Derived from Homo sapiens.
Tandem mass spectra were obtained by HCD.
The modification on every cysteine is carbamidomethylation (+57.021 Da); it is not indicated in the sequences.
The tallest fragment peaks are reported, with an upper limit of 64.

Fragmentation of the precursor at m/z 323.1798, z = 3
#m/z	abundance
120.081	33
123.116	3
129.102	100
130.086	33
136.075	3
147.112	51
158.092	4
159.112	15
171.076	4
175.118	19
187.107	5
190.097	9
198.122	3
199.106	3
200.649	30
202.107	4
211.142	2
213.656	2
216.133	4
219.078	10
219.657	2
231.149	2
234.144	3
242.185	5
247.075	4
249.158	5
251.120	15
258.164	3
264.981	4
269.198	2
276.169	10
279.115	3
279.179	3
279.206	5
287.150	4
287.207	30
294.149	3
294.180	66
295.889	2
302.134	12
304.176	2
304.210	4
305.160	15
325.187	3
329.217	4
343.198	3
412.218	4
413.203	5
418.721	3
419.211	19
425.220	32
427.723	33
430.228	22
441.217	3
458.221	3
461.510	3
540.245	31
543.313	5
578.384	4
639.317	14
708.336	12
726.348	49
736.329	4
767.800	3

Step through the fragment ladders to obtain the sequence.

In neutral form, the 3+ precursor at m/z 323.1798 has a mass of 966.518 Da.

Reading the y ions from the C-terminus, with water plus a proton (19.018) as the start:
y1 147.112: +128.094 = K
y2 294.180: +147.068 = F
y3 425.220: +131.040 = M
y4 540.245: +115.025 = D
y5 639.317: +99.072 = V
y6 726.348: +87.031 = S
Interval from the last y ion to the full peptide (MH+): 241.18 = a mass that would fit K + L/I

Reading the b ions from the N-terminus, with a proton (1.007) as the start:
b2 242.185: +241.178 = a mass that would fit K + L/I
b3 329.217: +87.032 = S
b5 543.313: +214.096 = a mass that would fit D + V
Subtracting water and the last b ion from MH+: 406.20 = unidentified residues

Together the steps give [241.178 Da]SVDMFK, with each open stretch written as its mass.

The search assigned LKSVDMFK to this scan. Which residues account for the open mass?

- LK: calculated 241.179, observed 241.178
Total: 966.521 Da calculated, 966.518 Da from the precursor.

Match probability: 99%
Assigned peaks:
ion	m/z
immonium F	120.081
y1-H2O+	129.102
y1-NH3+	130.086
y1+	147.112
int(SV-CO)	159.112
int(SV)	187.107
int(KS-H2O)	198.122
int(KS)	216.133
int(DM-CO)	219.078
b2+	242.185
int(DM)	247.075
int(MF-CO)	251.120
y2-H2O+	276.169
int(MF)	279.115
y2+	294.180
int(SVD)	302.134
b3+	329.217
y7-H2O++	418.721
y7-NH3++	419.211
y3+	425.220
y7++	427.723
int(KSVD)	430.228
y4+	540.245
b5+	543.313
y5+	639.317
y6-H2O+	708.336
y6+	726.348